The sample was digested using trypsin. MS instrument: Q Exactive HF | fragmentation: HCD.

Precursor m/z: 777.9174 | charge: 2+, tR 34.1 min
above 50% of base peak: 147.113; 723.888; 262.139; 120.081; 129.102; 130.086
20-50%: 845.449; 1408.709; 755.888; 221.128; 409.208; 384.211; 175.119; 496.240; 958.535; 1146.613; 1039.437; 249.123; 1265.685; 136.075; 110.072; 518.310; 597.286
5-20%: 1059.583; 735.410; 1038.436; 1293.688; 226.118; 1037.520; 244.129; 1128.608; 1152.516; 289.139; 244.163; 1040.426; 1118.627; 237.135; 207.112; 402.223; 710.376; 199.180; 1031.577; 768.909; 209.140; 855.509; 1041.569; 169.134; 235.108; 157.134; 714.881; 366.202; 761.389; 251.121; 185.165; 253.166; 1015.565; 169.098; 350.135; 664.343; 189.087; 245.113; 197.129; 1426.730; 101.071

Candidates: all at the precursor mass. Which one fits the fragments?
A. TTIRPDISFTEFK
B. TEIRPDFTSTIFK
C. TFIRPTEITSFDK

The answer is C, TFIRPTEITSFDK. b and y ions with a match: 2 for A, 2 for B and 15 for C.

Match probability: 90%
Peaks accounted for: 147.11 [y1], 262.14 [y2], 409.21 [y3], 496.24 [y4], 597.29 [y5], 710.38 [y6], 1037.52 [y9], 249.12 [b2], 518.31 [b4], 845.45 [b7], 958.54 [b8], 1059.58 [b9], 1146.61 [b10], 1293.69 [b11], 1408.71 [b12], 129.10 [y1-H2O], 130.09 [y1-NH3], 244.13 [y2-H2O], 245.11 [y2-NH3], 1041.57 [b9-H2O], 1128.61 [b10-H2O], 221.13 [a2], 1118.63 [a10], 1265.69 [a11], 768.91 [p-H2O(2+)], 189.09 [int. TS], 207.11 [int. SF-CO], 235.11 [int. SF], 350.14 [int. SFD], 120.08 [imm F]